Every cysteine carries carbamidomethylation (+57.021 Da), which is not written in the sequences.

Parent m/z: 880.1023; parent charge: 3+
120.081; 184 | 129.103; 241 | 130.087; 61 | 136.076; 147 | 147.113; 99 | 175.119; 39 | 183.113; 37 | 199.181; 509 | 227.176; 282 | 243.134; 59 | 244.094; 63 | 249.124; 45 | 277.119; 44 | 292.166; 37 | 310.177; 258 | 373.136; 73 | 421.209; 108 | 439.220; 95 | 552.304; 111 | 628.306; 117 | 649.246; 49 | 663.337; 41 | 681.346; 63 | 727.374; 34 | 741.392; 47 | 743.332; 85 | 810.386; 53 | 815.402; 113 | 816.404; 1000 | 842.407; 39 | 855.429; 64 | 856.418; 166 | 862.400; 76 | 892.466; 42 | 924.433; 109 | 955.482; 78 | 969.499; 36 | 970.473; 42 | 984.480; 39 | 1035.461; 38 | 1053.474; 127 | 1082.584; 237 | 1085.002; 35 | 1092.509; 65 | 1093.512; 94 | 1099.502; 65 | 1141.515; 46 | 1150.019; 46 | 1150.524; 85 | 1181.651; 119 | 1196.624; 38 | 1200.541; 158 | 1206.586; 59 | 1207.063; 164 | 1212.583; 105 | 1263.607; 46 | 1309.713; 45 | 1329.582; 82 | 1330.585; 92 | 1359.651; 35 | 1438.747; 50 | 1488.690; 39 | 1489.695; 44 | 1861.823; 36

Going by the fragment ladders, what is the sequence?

From precursor m/z 880.1023 and charge 3+, the neutral mass comes to 2637.285 Da.

y ladder from the C-terminus, baseline water + proton = 19.018:
y1 147.113: +128.095 = K
y2 310.177: +163.064 = Y
y3 439.220: +129.043 = E
y4 552.304: +113.084 = L/I
y5 681.346: +129.042 = E
y6 810.386: +129.040 = E
y7 924.433: +114.047 = N
y8 1053.474: +129.041 = E
y9 1200.541: +147.067 = F
y10 1329.582: +129.041 = E
Beyond the last y ion, up to the whole peptide (MH+): 1308.71 = residues not identified by this step

b series, N-terminal end first, starting from the mass of a proton (1.007):
b2 227.176: +226.169 = perhaps L/I + L/I
b 1082.584: +855.408 = residues not identified by this step
b 1181.651: +99.067 = V
b 1309.713: +128.062 = Q
b 1438.747: +129.034 = E

Together the steps give <gap 226.169><gap 855.408>VQEFENEELEYK, with each open stretch written as its mass. I and L are not distinguished.

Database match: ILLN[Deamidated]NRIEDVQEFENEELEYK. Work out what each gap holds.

226.169: IL, 226.168 by calculation
855.408: LN[Deamidated]NRIED, 855.409 by calculation
Total: 2637.281 Da calculated, 2637.285 Da from the precursor.

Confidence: 85%
Next best: ILLNN[Deamidated]RIEDVQEFENEELEYK (confidence 10%)
Assignments (first sequence): 147.113 -> y_1, 310.177 -> y_2, 439.220 -> y_3, 552.304 -> y_4, 681.346 -> y_5, 810.386 -> y_6, 924.433 -> y_7, 1053.474 -> y_8, 1200.541 -> y_9, 1329.582 -> y_10, 1092.509 -> y_17(2+), 1150.019 -> y_18(2+), 842.407 -> y_20(3+), 227.176 -> b_2, 1082.584 -> b_9, 1181.651 -> b_10, 1309.713 -> b_11, 1438.747 -> b_12, 129.103 -> y_1-H2O, 130.087 -> y_1-NH3, 292.166 -> y_2-H2O, 421.209 -> y_3-H2O, 663.337 -> y_5-H2O, 1141.515 -> y_18-NH3(2+), 970.473 -> b_16-H2O(2+), 199.181 -> a_2, 243.134 -> int. IE, 244.094 -> int. EN, 249.124 -> int. EF-CO, 277.119 -> int. EF, 373.136 -> int. ENE, 120.081 -> F immonium, 136.076 -> Y immonium, 1150.524 -> y_18(2+)+i, 1330.585 -> y_10+i